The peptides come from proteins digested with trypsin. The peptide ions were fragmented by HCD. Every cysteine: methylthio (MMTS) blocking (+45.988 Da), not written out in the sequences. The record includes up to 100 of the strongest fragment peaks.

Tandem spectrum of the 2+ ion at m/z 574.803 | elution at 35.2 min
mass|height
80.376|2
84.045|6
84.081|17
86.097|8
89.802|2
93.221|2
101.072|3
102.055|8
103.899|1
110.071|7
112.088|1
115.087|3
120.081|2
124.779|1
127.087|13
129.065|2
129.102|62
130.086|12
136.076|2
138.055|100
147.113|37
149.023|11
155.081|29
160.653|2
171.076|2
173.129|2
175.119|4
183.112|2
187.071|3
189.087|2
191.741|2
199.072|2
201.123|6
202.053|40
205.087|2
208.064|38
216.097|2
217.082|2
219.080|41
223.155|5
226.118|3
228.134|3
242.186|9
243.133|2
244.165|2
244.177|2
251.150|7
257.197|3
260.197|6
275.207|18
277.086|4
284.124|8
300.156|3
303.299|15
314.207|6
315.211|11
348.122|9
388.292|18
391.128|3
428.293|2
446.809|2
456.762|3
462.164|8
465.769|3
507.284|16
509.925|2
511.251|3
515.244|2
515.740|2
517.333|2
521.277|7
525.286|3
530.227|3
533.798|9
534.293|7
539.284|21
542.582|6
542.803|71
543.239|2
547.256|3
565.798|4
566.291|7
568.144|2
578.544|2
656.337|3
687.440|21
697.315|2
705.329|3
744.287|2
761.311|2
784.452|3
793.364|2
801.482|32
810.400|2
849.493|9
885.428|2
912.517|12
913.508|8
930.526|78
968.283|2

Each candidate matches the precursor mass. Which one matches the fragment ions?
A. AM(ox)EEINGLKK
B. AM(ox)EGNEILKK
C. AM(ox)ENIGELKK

C: AM(ox)ENIGELKK. Looking at matched b and y ions, we get 10 for A, 10 for B and 13 for C.

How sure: 0.99
Annotated peaks: {"147.113": "y1", "275.207": "y2", "388.292": "y3", "517.333": "y4", "687.440": "y6", "801.482": "y7", "930.526": "y8", "465.769": "y8^2+", "539.284": "y9^2+", "219.080": "b2", "348.122": "b3", "462.164": "b4", "761.311": "b7", "129.102": "y1-H2O", "130.086": "y1-NH3", "257.197": "y2-H2O", "784.452": "y7-NH3", "912.517": "y8-H2O", "456.762": "y8-H2O^2+", "507.284": "y9-CH4SO^2+", "155.081": "b2-CH4SO", "284.124": "b3-CH4SO", "511.251": "b5-CH4SO", "697.315": "b7-CH4SO", "744.287": "b7-NH3", "810.400": "b8-CH4SO", "542.803": "prec-CH4SO^2+", "565.798": "prec-H2O^2+", "566.291": "prec-NH3^2+", "300.156": "int IGE", "391.128": "int M(ox)EN", "84.045": "E-H2O immonium", "84.081": "K-NH3 immonium", "86.097": "L/I immonium", "102.055": "E immonium"}